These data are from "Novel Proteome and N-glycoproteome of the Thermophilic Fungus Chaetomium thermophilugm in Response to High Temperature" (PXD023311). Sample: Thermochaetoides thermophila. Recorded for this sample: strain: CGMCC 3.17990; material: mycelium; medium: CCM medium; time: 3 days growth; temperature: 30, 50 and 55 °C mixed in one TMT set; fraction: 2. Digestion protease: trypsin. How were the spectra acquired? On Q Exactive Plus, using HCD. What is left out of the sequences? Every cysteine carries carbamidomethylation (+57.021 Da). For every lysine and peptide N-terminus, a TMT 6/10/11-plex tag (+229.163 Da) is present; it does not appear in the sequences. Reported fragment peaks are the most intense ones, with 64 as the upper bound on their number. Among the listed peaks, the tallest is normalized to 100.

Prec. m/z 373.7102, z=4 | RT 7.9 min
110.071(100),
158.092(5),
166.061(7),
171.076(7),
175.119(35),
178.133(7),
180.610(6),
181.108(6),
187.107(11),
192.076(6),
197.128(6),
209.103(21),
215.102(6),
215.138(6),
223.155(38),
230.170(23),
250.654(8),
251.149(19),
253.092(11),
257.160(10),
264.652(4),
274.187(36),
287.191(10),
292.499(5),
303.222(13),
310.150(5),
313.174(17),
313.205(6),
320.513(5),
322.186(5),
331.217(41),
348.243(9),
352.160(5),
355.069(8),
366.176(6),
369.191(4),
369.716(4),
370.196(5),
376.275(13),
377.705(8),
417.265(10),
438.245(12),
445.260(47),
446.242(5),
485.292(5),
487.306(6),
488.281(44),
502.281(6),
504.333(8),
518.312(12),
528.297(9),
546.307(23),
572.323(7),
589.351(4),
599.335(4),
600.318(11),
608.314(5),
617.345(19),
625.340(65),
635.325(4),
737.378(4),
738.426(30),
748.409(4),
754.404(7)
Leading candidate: TNTAHIHDVVR (confidence 0.99)
Mods: only the fixed ones; Calculated monoisotopic mass: 1490.8157 Da; Protein: NAD-dependent epimerase/dehydratase domain-containing protein (CTHT_0053440, G0SDY4); Precursor neutral mass: 1490.812 Da; Order not shown by the fragments: D8-V9
Peaks accounted for:
110.071(100) (imm. H),
158.092(5) (y1-NH3),
166.061(7) (unknown),
171.076(7) (unknown),
175.119(35) (y1),
178.133(7) (unknown),
180.610(6) (unknown),
181.108(6) (int. AH-CO),
187.107(11) (int. DV-CO),
192.076(6) (unknown),
197.128(6) (unknown),
209.103(21) (int. AH),
215.102(6) (int. DV),
215.138(6) (unknown),
223.155(38) (int. HI-CO),
230.170(23) (whole tag),
250.654(8) (unknown),
251.149(19) (int. HI),
253.092(11) (int. HD),
257.160(10) (y2-NH3),
264.652(4) (unknown),
274.187(36) (y2),
287.191(10) (unknown),
292.499(5) (y7+++),
303.222(13) (a1),
310.150(5) (int. TAH),
313.174(17) (y5++),
313.205(6) (unknown),
320.513(5) (unknown),
322.186(5) (int. AHI),
331.217(41) (b1),
348.243(9) (unknown),
352.160(5) (int. HDV),
355.069(8) (unknown),
366.176(6) (int. IHD),
369.191(4) (b5-NH3++),
369.716(4) (y6++),
370.196(5) (unknown),
376.275(13) (unknown),
377.705(8) (b5++),
417.265(10) (a2),
438.245(12) (y7++),
445.260(47) (b2),
446.242(5) (unknown),
485.292(5) (unknown),
487.306(6) (unknown),
488.281(44) (y4),
502.281(6) (unknown),
504.333(8) (unknown),
518.312(12) (a3),
528.297(9) (b3-H2O),
546.307(23) (b3),
572.323(7) (unknown),
589.351(4) (a4),
599.335(4) (b4-H2O),
600.318(11) (b4-NH3),
608.314(5) (y5-NH3),
617.345(19) (b4),
625.340(65) (y5),
635.325(4) (unknown),
737.378(4) (b5-NH3),
738.426(30) (y6),
748.409(4) (unknown),
754.404(7) (b5)